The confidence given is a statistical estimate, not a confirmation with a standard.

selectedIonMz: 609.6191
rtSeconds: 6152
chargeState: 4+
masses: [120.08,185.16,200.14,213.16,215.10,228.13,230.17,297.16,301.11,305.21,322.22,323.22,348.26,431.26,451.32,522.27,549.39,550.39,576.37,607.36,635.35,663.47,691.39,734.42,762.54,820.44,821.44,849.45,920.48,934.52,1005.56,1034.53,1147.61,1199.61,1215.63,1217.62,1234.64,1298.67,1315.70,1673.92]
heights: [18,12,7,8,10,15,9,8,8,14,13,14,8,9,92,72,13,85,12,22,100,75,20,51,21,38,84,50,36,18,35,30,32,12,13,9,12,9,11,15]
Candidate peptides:
  (+304.21)-GC(+57.02)IVDANLSVLNLVIVK(+304.21) (almost certain, 99%)
Theoretical neutral mass: 2434.4478 Da
Error: -0.2 ppm
Intensity explained: 70%
Bond coverage: 12 of 16
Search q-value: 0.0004
Labelled peaks:
ion	m/z
IV-28 internal	185.16
NL-28 internal	200.14
IV internal	213.16
VD internal	215.10
NL internal	228.13
DAN internal	301.11
intact tag	305.21
y1	451.32
b2	522.27
y2	550.39
a3	607.36
b3	635.35
y3	663.47
b4	734.42
y4	762.54
b5	849.45
b6	920.48
b7	1034.53
b8	1147.61
b9-17	1217.62
b9	1234.64
b10-18	1315.70
b13	1673.92

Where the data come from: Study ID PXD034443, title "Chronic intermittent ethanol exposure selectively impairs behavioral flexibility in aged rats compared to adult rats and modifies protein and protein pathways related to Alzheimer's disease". Taxon: Rattus norvegicus. Experimental condition: material: hippocampus; time: young adult (8 weeks old at start); tmt mix: ethanol gavage and water gavage rats; fraction: 20. Enzyme used for proteolysis: trypsin. Data were collected on Q Exactive HF.